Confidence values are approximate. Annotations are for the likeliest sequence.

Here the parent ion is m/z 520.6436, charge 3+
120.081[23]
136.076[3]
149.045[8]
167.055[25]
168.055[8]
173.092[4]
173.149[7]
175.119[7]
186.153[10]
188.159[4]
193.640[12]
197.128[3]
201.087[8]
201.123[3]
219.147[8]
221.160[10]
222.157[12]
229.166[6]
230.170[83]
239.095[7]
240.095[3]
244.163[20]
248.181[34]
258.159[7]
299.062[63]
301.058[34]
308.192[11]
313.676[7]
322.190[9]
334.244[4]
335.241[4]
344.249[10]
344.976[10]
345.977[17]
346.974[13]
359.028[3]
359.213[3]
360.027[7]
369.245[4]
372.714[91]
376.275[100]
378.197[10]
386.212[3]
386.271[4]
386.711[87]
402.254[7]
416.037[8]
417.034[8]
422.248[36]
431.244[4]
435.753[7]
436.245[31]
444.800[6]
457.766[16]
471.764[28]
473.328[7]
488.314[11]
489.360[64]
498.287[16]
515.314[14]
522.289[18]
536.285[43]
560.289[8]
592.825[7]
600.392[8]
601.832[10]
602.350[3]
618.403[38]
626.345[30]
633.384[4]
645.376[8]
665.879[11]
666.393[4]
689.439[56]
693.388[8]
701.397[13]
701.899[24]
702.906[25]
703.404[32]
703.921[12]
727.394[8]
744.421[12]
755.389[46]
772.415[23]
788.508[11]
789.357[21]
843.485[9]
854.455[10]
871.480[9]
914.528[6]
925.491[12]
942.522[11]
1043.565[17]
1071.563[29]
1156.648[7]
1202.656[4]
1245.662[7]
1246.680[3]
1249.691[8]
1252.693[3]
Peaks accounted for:
m/z 173.09: internal AE-CO
m/z 193.64: b(1) 2+
m/z 201.09: internal AE
m/z 230.17: intact tag
m/z 258.16: b(2) 2+
m/z 313.68: b(3)-NH3 2+
m/z 322.19: b(3) 2+
m/z 376.28: y(1)
m/z 378.20: b(4)-NH3 2+
m/z 386.27: b(1)
m/z 386.71: b(4) 2+
m/z 436.25: b(5) 2+
m/z 471.76: b(6) 2+
m/z 489.36: y(2)
m/z 498.29: b(2)-NH3
m/z 515.31: b(2)
m/z 536.29: b(7) 2+
m/z 592.83: b(8) 2+
m/z 600.39: y(3)-H2O
m/z 618.40: y(3)
m/z 626.35: b(3)-NH3
m/z 689.44: y(4)
m/z 744.42: a(4)
m/z 755.39: b(4)-NH3
m/z 772.42: b(4)
m/z 788.51: y(5)
m/z 843.49: a(5)
m/z 854.46: b(5)-NH3
m/z 871.48: b(5)
m/z 914.53: a(6)
m/z 925.49: b(6)-NH3
m/z 942.52: b(6)
m/z 1043.57: a(7)
m/z 1071.56: b(7)
m/z 1156.65: y(8)-H2O
Peptide candidates: {"(+229.16)-REQEVAELK(+229.16)": "99%"}
Molecular formula: C62[13C]8H120N16[15N]2O21 | Calculated mass: 1558.9085 Da | Mass error: +0.3 ppm | Backbone bonds with an ion: 8 of 8 | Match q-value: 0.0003 | Source protein: Myosin-10 (MYH10, P35580) | Location: 1172-1180 | Protein's organism: Homo sapiens | Neutral mass: 1558.909 Da

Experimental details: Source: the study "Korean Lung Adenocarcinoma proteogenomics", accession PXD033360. The origin of the sample is Homo sapiens. Recorded for this sample: material: lung tissue; clinical group: never-smoker lung adenocarcinoma without EGFR or ALK alteration; extract: tryptic peptides, high-pH reversed-phase fraction, global proteome; fraction: 22. Digestion of the proteins employed trypsin. Run on Q Exactive, fragmented with HCD.